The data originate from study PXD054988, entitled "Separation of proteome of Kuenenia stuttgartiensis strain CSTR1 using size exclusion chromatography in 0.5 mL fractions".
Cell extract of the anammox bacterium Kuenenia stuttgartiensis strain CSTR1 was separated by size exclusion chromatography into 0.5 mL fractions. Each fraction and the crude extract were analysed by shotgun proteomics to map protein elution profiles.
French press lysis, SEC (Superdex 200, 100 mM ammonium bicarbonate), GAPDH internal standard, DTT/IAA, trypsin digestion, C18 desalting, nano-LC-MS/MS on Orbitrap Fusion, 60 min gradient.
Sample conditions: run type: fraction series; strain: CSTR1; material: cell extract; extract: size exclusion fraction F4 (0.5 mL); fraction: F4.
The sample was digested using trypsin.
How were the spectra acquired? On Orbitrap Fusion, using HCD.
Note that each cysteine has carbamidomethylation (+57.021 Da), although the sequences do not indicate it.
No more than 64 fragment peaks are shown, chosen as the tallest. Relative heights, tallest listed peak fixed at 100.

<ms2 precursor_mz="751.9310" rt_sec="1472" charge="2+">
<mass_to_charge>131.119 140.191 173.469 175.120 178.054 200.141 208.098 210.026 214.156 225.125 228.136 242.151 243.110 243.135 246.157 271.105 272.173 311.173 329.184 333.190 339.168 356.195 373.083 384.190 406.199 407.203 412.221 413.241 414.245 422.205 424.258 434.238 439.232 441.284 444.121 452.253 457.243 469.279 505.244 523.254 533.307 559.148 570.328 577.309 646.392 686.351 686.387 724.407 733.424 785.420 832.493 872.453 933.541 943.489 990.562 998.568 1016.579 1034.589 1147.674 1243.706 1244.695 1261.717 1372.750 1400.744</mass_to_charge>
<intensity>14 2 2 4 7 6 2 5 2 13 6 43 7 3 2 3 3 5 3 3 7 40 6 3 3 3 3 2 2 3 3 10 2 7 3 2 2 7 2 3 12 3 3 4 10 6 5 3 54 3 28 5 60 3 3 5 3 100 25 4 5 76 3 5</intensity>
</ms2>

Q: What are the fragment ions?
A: 175.120 y(1); 200.141 internal-NL-CO; 214.156 a(2); 225.125 b(2)-NH3; 228.136 internal-NL; 242.151 b(2); 243.110 internal-QN; 246.157 y(2); 311.173 internal-NLT-H2O; 329.184 internal-NLT; 333.190 y(3); 339.168 b(3)-NH3; 356.195 b(3); 434.238 y(4); 441.284 a(4); 452.253 b(4)-NH3; 457.243 internal-QNLT; 469.279 b(4); 533.307 y(5); 570.328 b(5); 646.392 y(6); 686.387 y(13)-H2O^2; 733.424 y(7); 832.493 y(8); 933.541 y(9); 1016.579 y(10)-H2O; 1034.589 y(10); 1147.674 y(11); 1243.706 y(12)-H2O; 1244.695 y(12)-NH3; 1261.717 y(12); 1372.750 y(13)-NH3

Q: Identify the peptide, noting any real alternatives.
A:
1. LQNLTTVSIVTSAR: 99%

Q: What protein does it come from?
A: S-layer protein (KsCSTR_09970, A0A6G7GLF5, Kuenenia stuttgartiensis), residues 1014 to 1027.

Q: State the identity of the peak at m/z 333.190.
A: The peak at m/z 333.190 is y(3): the last 3 residues (SAR), charge 1+.

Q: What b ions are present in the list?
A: b2, b3, b4 and b5.